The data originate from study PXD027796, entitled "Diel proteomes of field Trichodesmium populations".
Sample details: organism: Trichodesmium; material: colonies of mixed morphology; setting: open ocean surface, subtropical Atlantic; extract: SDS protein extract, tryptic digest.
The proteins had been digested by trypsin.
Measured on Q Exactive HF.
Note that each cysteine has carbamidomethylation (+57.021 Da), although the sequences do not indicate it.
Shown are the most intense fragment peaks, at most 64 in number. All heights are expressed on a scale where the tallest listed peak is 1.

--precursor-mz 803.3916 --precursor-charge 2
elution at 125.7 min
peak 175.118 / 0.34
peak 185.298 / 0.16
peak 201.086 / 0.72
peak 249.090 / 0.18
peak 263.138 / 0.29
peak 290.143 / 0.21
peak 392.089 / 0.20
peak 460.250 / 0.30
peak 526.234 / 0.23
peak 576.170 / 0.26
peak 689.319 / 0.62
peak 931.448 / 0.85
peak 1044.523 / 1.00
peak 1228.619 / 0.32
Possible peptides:
1. EAITM(+15.99)LEINDAVDR | 99%
Theoretical neutral mass: 1604.7716 Da | Share of listed intensity explained: 80% | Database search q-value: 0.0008 | Order not fixed by the main ion series: E1-A2, I3-M5, E7-I8, N9-D10, A11-V12
Interpreted peaks:
peak 175.118 / 0.34 = y1
peak 185.298 / 0.16 = ?
peak 201.086 / 0.72 = b2
peak 249.090 / 0.18 = TM(+15.99) internal
peak 263.138 / 0.29 = ?
peak 290.143 / 0.21 = y2
peak 392.089 / 0.20 = ?
peak 460.250 / 0.30 = y4
peak 526.234 / 0.23 = ?
peak 576.170 / 0.26 = ?
peak 689.319 / 0.62 = y6
peak 931.448 / 0.85 = y8
peak 1044.523 / 1.00 = y9
peak 1228.619 / 0.32 = y11-64